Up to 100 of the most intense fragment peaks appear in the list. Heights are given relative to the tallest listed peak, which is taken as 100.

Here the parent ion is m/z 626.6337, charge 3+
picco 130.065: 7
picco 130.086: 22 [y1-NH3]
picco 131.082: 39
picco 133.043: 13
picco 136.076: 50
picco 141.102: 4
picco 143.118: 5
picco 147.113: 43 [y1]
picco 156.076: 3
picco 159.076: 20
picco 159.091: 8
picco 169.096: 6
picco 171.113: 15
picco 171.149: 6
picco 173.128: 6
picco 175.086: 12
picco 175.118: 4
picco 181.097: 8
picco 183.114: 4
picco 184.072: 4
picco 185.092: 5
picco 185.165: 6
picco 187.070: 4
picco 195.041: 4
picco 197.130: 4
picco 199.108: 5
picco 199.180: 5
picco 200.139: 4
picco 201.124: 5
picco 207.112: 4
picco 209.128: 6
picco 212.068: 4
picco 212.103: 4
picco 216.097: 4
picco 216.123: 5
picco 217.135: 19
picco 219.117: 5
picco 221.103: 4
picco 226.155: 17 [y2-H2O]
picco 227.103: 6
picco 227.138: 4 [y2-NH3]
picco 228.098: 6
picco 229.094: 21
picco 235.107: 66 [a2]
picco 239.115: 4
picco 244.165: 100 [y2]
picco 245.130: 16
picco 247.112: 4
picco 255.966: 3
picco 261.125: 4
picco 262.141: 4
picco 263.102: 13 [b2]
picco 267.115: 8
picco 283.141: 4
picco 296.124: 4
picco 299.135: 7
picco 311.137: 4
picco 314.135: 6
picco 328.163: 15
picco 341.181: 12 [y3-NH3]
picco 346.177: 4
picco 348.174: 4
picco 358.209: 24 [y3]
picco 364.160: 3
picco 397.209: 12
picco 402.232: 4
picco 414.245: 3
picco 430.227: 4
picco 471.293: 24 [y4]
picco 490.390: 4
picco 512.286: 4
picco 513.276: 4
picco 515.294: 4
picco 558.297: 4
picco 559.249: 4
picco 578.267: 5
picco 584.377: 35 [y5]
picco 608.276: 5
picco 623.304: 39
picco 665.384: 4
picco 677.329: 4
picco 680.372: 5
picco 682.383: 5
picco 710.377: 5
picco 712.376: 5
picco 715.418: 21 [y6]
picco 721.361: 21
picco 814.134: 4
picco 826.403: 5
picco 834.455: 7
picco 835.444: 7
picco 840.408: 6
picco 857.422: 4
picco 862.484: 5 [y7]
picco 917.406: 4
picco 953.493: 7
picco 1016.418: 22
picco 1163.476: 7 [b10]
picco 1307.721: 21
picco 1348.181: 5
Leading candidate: DFNTHSQADFMILNPK
P(correct): 0.99
Modifications: none; Chemical formula: C83H124N22O26S; Calculated mass: 1876.8778 Da; Error: +0.8 ppm; From protein: Lipoprotein (EC574_01820, A0A438ZM57); Neutral mass: 1876.879 Da; Residues whose order the peaks leave open: D1-F2, N3-D9

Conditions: The sample: organism: Helicobacter pylori. Protease used: trypsin.